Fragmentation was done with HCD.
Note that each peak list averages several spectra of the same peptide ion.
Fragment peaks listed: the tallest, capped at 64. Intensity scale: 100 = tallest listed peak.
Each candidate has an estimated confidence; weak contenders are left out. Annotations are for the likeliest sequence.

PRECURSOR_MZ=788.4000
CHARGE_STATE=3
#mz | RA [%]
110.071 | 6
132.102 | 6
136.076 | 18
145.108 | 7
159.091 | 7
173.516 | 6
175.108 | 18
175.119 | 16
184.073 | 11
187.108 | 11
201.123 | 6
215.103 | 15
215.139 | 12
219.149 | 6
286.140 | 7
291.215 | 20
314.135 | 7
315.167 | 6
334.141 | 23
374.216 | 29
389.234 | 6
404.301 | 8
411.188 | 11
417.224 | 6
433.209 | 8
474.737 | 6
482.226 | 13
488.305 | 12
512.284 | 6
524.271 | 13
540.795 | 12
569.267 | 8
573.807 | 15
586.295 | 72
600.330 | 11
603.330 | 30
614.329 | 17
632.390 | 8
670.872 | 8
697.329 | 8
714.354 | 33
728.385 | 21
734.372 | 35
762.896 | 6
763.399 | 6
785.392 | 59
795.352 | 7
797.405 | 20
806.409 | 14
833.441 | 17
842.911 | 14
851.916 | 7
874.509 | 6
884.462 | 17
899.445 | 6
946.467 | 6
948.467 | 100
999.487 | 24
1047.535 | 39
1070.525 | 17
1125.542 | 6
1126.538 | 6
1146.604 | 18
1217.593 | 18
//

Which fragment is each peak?
175.119 = y1 +R, 374.216 = y3 +QA, 586.295 = y5 +PD, 714.354 = y6 +Q, 785.392 = y7 +A, 884.462 = y8 +V, 999.487 = y9 +D, 1070.525 = y10 +A, 1217.593 = y11 +F, 389.234 = b2 +(+144.10)-ML, 488.305 = b3 +V, 603.330 = b4 +D, 734.372 = b5 +M, 833.441 = b6 +V, 948.467 = b7 +D, 1047.535 = b8 +V, 1146.604 = b9 +V, 569.267 = y5-NH3, 697.329 = y6-NH3, 806.409 = y15-H2O^2, 187.108 = internal-VD-CO, 215.103 = internal-VD, 286.140 = internal-ADV, 334.141 = internal-FAD, 433.209 = internal-VFAD, 145.108 = tag ion

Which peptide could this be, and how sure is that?
(+144.10)-MLVDMVDVVFADVAQPDQAR [near certain]

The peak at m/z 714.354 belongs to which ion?
It is y6 at m/z 714.354: the last 6 residues (QPDQAR), charge 1+.

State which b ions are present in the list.
b2, b3, b4, b5, b6, b7, b8 and b9.